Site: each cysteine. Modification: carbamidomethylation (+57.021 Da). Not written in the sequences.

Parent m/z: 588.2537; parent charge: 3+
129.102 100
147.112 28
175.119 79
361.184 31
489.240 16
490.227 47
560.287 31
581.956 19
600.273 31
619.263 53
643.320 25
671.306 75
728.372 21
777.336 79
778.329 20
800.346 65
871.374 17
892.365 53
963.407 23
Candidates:
1) GREEQAEADGTEEGER (0.99)
Modifications: none
Chemical formula: C67H107N23O33
Neutral mass: 1761.739 Da
Residues the ladder does not order: G1-Q5, G10-T11, G14-E15
Peaks accounted for: 175.119 [y1], 361.184 [y3], 490.227 [y4], 600.273 [b5], 619.263 [y5], 643.320 [a6], 671.306 [b6], 777.336 [y7], 800.346 [b7], 871.374 [b8], 892.365 [y8], 963.407 [y9]

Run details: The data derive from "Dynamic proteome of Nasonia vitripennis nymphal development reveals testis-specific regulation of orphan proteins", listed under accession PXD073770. The sample originates from Nasonia vitripennis. Enzyme used for proteolysis: trypsin. Instrument for these spectra: Q Exactive HF.